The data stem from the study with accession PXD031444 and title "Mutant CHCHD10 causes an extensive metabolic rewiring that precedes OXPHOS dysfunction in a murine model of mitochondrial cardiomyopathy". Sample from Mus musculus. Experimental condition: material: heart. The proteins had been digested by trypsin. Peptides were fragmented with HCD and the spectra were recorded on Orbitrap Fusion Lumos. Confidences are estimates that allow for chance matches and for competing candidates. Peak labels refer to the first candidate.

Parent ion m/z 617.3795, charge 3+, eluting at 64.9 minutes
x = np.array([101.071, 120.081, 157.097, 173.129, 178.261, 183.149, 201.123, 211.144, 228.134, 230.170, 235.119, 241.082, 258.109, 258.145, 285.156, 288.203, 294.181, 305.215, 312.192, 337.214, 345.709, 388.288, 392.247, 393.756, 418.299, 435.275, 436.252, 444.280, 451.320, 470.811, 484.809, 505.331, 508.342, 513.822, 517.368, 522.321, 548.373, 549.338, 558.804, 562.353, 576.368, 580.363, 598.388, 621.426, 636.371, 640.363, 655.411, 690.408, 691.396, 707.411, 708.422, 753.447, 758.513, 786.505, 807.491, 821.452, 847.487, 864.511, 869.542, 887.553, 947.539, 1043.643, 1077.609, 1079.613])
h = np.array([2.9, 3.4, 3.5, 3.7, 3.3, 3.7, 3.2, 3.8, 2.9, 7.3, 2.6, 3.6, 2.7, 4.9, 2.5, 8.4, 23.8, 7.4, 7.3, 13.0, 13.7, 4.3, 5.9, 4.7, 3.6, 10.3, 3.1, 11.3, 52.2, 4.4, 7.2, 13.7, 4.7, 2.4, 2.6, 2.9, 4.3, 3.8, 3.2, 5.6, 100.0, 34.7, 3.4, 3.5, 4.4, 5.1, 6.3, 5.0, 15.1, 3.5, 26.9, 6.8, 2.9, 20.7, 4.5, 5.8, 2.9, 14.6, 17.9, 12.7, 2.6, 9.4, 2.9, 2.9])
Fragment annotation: 576.368 -> b3 | 451.320 -> y1 | 580.363 -> y2 | 708.422 -> y3 | 294.181 -> int(PLT-H2O) | 786.505 -> b5 | 869.542 -> b6-H2O | 691.396 -> y3-NH3 | 864.511 -> y5 | 345.709 -> y3-H2O 2+ | 505.331 -> b2 | 887.553 -> b6 | 1043.643 -> b8 | 305.215 -> cleaved tag | 312.192 -> int(PLT) | 655.411 -> b4-H2O | 392.247 -> b1 | 562.353 -> y2-H2O | 690.408 -> y3-H2O | 258.145 -> int(TVG) | 807.491 -> y4 | 548.373 -> a3 | 211.144 -> int(PL) | 183.149 -> int(PL-CO) | 173.129 -> int(TV-CO) | 157.097 -> int(VG) | 201.123 -> int(TV) | 228.134 -> int(VQ) | 847.487 -> y5-NH3 | 101.071 -> Imm-Q | 758.513 -> a5 | 258.109 -> int(QE) | 285.156 -> int(GVQ)
Proposed sequence: (+304.21)-SLAPLTVGVQEK(+304.21)
Assignment confidence: very high
Chemical formula: C71[13C]14H146N16[15N]4O24
Monoisotopic mass: 1849.1170 Da
Precursor mass error: -0.2 ppm
Intensity explained: 74%
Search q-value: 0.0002
Protein match: Apolipoprotein A-IV (Apoa4, P06728)
Taxon: Mus musculus
Observed mass: 1849.117 Da
Order taken from the database: P4-L5